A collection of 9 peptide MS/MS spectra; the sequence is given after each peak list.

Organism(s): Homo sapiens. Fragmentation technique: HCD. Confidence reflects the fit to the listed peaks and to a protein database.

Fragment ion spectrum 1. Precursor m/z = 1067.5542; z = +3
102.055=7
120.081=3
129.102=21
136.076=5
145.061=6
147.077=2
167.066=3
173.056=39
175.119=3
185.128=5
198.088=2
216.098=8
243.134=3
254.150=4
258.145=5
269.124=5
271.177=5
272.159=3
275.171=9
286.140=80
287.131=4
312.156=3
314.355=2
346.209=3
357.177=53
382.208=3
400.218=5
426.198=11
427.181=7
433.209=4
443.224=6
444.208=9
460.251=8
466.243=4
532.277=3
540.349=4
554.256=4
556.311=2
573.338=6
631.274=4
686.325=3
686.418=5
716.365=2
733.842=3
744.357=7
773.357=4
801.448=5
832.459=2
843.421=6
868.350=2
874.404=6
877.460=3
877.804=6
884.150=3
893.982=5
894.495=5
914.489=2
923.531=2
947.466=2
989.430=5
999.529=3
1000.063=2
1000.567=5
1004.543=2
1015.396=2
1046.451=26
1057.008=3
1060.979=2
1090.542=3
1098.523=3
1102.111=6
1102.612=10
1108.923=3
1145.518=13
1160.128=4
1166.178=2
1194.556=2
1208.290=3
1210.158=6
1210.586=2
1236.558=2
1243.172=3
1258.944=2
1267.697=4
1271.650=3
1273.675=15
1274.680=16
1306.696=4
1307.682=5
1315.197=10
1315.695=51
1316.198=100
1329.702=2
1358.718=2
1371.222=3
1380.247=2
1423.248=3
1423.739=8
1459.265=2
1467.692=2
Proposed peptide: [+43.0058]-ELASQPDVDGFLVGGASLKPEFVDIINAKQ [very high]
Chemical formula: C143H226N36O47
Theoretical neutral mass: 3199.6401 Da
Explained intensity: 48%
Peak identities: immonium E at 102.055 | immonium F at 120.081 | a(1) at 145.061 | y(1) at 147.077 | b(1) at 173.056 | internal GAS-H2O at 198.088 | internal GAS at 216.098 | internal LAS-H2O at 254.150 | a(2) at 258.145 | internal LAS at 272.159 | y(2) at 275.171 | b(2) at 286.140 | internal PDV at 312.156 | y(3) at 346.209 | b(3) at 357.177 | internal LASQ at 400.218 | b(4)-H2O at 426.198 | internal PDVD at 427.181 | internal DGFL at 433.209 | y(4)-NH3 at 443.224 | b(4) at 444.208 | y(4) at 460.251 | b(5)-H2O at 554.256 | y(5)-NH3 at 556.311 | y(5) at 573.338 | internal PDVDGF at 631.274 | y(6) at 686.418 | y(7) at 801.448 | y(17)^2+ at 893.982 | y(19)^2+ at 1000.063 | y(19)^2+ M+1 at 1000.567 | y(21)^2+ at 1102.111 | y(21)^2+ M+1 at 1102.612 | y(11) at 1273.675 | y(11) M+1 at 1274.680 | y(25)-NH3^2+ at 1306.696 | y(25)^2+ at 1315.197

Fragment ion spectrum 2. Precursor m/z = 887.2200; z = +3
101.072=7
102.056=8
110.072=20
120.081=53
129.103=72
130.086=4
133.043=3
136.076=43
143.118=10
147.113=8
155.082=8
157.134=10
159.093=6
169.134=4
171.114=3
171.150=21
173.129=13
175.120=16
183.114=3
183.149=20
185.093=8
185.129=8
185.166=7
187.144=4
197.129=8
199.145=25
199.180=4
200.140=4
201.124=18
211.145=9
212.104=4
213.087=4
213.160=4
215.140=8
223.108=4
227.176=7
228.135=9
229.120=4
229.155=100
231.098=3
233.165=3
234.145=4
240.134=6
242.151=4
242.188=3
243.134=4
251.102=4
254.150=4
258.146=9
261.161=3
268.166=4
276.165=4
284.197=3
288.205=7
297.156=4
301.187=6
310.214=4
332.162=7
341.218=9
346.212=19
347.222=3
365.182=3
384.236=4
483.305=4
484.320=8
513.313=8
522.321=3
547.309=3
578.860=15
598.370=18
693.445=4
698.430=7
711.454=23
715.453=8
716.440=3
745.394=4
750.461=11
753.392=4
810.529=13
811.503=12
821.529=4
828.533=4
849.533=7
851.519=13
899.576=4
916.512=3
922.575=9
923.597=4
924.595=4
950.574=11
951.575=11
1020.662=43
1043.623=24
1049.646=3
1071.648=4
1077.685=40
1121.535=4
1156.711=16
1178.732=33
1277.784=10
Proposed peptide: VVFLKQLASGLLLVTGPLVLNRVPL [high]
Chemical formula: C127H219N31O30
Theoretical neutral mass: 2658.6564 Da
Explained intensity: 64%
Peak identities: immonium Q at 101.072 | immonium F at 120.081 | internal GL-CO at 143.118 | internal GP at 155.082 | internal LA-CO at 157.134 | internal VP-CO at 169.134 | internal GL at 171.114 | a(2) at 171.150 | internal VT-CO at 173.129 | internal VT-H2O at 183.114 | internal LA at 185.129 | internal LV-CO at 185.166 | internal VP at 197.129 | b(2) at 199.145 | internal LL-CO at 199.180 | internal LN-CO at 200.140 | internal VT at 201.124 | y(2)-H2O at 211.145 | internal LV at 213.160 | internal LL at 227.176 | internal LN at 228.135 | y(2) at 229.155 | internal FL-CO at 233.165 | internal SGL-H2O at 240.134 | internal QL at 242.151 | internal LK at 242.188 | internal SGL at 258.146 | internal FL at 261.161 | internal GPL at 268.166 | internal GLL at 284.197 | y(3)-H2O at 310.214 | b(3) at 346.212 | internal LNR at 384.236 | internal VLNR at 483.305 | y(4) at 484.320 | b(10)-H2O^2+ at 513.313 | b(10)^2+ at 522.321 | b(11)^2+ at 578.860 | y(5) at 598.370 | internal PLVLNR at 693.445 | b(6)-NH3 at 698.430 | y(6) at 711.454 | b(6) at 715.453 | y(7) at 810.529 | b(7)-NH3 at 811.503 | b(7) at 828.533 | b(8) at 899.576 | y(8) at 923.597 | y(8) M+1 at 924.595 | y(9) at 1020.662 | b(10) at 1043.623 | y(10) at 1077.685 | b(11) at 1156.711 | y(11) at 1178.732 | y(12) at 1277.784

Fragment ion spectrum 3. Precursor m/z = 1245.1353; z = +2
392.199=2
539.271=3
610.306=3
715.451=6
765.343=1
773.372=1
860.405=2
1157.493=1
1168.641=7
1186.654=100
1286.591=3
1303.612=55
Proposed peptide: EKQRDKVSSKNSLESYAFNMK [high]
Chemical formula: C106H173N31O36S
Theoretical neutral mass: 2488.2380 Da
Explained intensity: 92%
Peak identities: y(3) at 392.199 | y(4) at 539.271 | y(5) at 610.306 | y(6) at 773.372 | y(7) at 860.405 | b(10) at 1186.654 | y(11)-NH3 at 1286.591 | y(11) at 1303.612

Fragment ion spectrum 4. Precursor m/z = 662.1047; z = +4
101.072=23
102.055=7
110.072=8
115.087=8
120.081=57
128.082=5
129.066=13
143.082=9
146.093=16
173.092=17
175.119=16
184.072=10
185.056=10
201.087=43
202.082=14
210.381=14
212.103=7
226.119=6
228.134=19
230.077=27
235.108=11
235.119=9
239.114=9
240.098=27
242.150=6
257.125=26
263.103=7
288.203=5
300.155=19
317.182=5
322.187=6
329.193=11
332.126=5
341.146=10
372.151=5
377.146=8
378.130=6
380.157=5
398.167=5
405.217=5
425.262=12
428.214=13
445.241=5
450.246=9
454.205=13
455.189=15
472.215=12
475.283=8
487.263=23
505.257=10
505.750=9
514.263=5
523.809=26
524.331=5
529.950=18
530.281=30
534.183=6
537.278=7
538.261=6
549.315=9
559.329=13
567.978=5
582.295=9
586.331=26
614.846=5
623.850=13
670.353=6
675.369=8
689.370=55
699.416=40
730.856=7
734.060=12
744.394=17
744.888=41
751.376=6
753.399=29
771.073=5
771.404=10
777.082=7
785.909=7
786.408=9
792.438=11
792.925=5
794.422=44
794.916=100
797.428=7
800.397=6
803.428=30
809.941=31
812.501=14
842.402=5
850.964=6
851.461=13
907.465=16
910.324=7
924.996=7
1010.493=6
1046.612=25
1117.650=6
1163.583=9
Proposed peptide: TN[+0.9840]VRAEVQKLQMEAPHIIVGTPGR [high]
Chemical formula: C114H193N35O35S
Theoretical neutral mass: 2644.4119 Da
Explained intensity: 34%
Peak identities: immonium Q at 101.072 | immonium E at 102.055 | immonium H at 110.072 | y(1) at 175.119 | internal AEV at 300.155 | y(3) at 329.193 | internal MEA at 332.126 | internal AEVQ at 428.214 | y(9)^2+ at 475.283 | y(5) at 487.263 | y(10)^2+ at 523.809 | y(11)^2+ at 559.329 | y(6) at 586.331 | y(12)-H2O^2+ at 614.846 | y(12)^2+ at 623.850 | y(13)^2+ at 689.370 | y(7) at 699.416 | y(14)-H2O^2+ at 744.394 | y(14)-NH3^2+ at 744.888 | y(14)^2+ at 753.399 | b(7) at 771.404 | y(15)^2+ at 809.941 | y(8) at 812.501 | y(10) at 1046.612 | y(11) at 1117.650

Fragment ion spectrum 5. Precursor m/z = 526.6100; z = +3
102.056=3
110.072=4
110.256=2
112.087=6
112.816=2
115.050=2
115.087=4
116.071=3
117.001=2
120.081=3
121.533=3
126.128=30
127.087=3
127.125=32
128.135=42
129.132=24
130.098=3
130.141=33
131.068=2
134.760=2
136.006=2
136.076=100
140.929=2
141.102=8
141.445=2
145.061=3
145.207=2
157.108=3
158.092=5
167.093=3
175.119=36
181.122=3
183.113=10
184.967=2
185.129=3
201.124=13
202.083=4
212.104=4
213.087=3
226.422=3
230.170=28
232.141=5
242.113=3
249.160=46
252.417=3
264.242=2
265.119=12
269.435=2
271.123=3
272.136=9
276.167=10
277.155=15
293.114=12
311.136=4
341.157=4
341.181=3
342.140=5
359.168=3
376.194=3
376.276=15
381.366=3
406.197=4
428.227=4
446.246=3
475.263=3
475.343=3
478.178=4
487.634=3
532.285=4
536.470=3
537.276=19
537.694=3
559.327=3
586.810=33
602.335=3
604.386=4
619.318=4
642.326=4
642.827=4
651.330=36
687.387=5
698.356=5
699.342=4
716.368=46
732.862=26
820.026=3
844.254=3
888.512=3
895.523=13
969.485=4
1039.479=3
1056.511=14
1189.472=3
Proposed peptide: IYEVSNRPSGVSNR [high]
Chemical formula: C66H108N22O23
Theoretical neutral mass: 1576.7958 Da
Explained intensity: 55%
Peak identities: immonium E at 102.056 | immonium R-NH3 at 112.087 | immonium Y at 136.076 | internal SG at 145.061 | y(1)-H2O at 157.108 | y(1)-NH3 at 158.092 | y(1) at 175.119 | internal SN at 202.083 | internal PSG at 242.113 | a(2) at 249.160 | internal YE-CO at 265.119 | y(2)-NH3 at 272.136 | b(2) at 277.155 | internal YE at 293.114 | internal PSGV at 341.181 | y(3)-NH3 at 359.168 | y(3) at 376.194 | b(3) at 406.197 | y(8)-NH3^2+ at 428.227 | y(4) at 475.263 | y(5) at 532.285 | y(10)^2+ at 537.276 | y(11)^2+ at 586.810 | y(6) at 619.318 | y(12)-H2O^2+ at 642.326 | y(12)-H2O^2+ M+1 at 642.827 | y(12)^2+ at 651.330 | y(7)-H2O at 698.356 | y(7)-NH3 at 699.342 | y(7) at 716.368 | y(13)^2+ at 732.862 | y(9)-NH3 at 969.485 | y(10)-NH3 at 1056.511

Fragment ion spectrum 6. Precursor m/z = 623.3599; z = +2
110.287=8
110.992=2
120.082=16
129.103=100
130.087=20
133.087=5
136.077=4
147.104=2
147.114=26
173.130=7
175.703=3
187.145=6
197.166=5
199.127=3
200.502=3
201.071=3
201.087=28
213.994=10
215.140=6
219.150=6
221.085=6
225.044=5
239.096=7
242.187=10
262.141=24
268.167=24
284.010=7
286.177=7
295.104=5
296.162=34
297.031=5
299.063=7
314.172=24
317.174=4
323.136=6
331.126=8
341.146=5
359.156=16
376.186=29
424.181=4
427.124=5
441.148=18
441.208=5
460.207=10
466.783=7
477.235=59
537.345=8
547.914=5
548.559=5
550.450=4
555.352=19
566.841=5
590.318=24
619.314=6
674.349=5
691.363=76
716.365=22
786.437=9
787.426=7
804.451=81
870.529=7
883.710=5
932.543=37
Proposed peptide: KANKITITNDK [high]
Chemical formula: C53H96N16O18
Theoretical neutral mass: 1244.7089 Da
Explained intensity: 62%
Peak identities: y(1)-H2O at 129.103 | y(1)-NH3 at 130.087 | y(1) at 147.114 | internal IT-CO at 187.145 | internal IT at 215.140 | internal KI at 242.187 | y(2) at 262.141 | internal TND at 331.126 | y(3)-NH3 at 359.156 | y(3) at 376.186 | y(4)-NH3 at 460.207 | y(8)^2+ at 466.783 | y(4) at 477.235 | b(5)-H2O at 537.345 | y(5) at 590.318 | y(6)-NH3 at 674.349 | y(6) at 691.363 | y(7)-H2O at 786.437 | y(7)-NH3 at 787.426 | y(7) at 804.451 | b(8) at 870.529 | y(8) at 932.543

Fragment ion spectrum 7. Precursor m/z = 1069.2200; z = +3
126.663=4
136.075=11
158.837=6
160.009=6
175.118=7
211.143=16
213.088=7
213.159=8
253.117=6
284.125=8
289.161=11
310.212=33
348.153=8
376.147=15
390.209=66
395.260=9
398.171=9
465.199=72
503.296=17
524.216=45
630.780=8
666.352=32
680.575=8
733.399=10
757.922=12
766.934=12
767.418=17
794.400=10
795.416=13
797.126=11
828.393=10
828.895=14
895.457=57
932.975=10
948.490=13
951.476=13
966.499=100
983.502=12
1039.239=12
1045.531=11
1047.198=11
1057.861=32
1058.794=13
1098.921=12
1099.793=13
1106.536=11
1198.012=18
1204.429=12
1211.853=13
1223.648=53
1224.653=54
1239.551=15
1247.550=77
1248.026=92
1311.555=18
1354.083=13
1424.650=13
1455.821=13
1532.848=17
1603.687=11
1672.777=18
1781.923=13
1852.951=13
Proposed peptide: LLSIC[+57.0215]SLLTDC[+57.0215]NPADPLVGSIATQYLTNR [high]
Chemical formula: C138H229N37O46S2
Theoretical neutral mass: 3204.6159 Da
Explained intensity: 40%
Peak identities: immonium Y at 136.075 | y(1) at 175.118 | internal PAD at 284.125 | y(2) at 289.161 | internal PLV at 310.212 | y(3) at 390.209 | y(4) at 503.296 | y(5) at 666.352 | y(14)-H2O^2+ at 757.922 | y(14)^2+ at 766.934 | y(6) at 794.400 | y(7) at 895.457 | y(8)-H2O at 948.490 | y(8) at 966.499 | y(19)^2+ at 1045.531 | y(11) at 1223.648 | y(11) M+1 at 1224.653 | y(14) at 1532.848

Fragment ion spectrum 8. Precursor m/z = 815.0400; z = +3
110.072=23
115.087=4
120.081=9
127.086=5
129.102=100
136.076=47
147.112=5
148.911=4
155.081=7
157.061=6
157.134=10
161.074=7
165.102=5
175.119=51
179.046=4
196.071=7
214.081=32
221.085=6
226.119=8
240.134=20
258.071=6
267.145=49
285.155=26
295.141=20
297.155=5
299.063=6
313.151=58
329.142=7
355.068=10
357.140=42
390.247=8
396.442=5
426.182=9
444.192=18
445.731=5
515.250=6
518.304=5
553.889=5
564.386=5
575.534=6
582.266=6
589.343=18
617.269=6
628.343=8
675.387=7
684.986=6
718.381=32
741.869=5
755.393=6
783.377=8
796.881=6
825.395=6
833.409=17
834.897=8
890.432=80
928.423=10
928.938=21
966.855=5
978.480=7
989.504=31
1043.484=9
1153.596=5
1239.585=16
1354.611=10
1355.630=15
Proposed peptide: QGVMVGMGQKDC[+57.0215]YVGDEAQSKR [high]
Chemical formula: C99H163N31O35S3
Theoretical neutral mass: 2442.1090 Da
Explained intensity: 37%
Peak identities: immonium Y at 136.076 | y(1) at 175.119 | b(3)-H2O at 267.145 | b(3) at 285.155 | internal EAQ at 329.142 | y(3) at 390.247 | y(4) at 518.304 | y(5) at 589.343 | y(6) at 718.381 | y(7) at 833.409 | y(8) at 890.432 | y(9) at 989.504

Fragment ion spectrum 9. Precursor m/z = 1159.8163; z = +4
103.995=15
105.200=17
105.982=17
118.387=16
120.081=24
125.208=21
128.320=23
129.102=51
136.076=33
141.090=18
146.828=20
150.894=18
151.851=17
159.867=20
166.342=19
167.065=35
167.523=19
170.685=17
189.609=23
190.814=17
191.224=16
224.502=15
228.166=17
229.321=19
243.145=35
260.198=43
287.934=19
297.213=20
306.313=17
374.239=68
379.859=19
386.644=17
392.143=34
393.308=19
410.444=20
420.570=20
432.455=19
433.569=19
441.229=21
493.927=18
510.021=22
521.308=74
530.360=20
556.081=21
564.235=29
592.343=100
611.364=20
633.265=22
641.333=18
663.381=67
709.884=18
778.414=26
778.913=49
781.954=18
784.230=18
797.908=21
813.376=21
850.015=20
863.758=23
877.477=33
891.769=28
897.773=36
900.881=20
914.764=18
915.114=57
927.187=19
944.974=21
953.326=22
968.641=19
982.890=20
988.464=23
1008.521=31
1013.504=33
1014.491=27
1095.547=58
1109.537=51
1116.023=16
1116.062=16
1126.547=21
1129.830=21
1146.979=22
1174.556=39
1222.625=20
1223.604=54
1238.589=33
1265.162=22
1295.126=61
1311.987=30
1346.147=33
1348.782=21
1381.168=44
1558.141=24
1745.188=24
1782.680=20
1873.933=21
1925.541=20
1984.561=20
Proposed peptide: KLQIQC[+57.0215]VVEDDKVGTDM[+15.9949]LEEQITAFEDYVQSMDVAAFNKI [high]
Chemical formula: C201H319N49O70S3
Theoretical neutral mass: 4635.2070 Da
Explained intensity: 27%
Peak identities: immonium F at 120.081 | immonium Y at 136.076 | y(2) at 260.198 | y(3) at 374.239 | internal FED at 392.143 | y(4) at 521.308 | y(5) at 592.343 | y(6) at 663.381 | b(13)^2+ at 778.414 | b(14)-H2O^2+ at 797.908 | y(8) at 877.477 | y(9) at 1008.521 | y(10) at 1095.547 | b(19)^2+ at 1109.537 | y(11) at 1223.604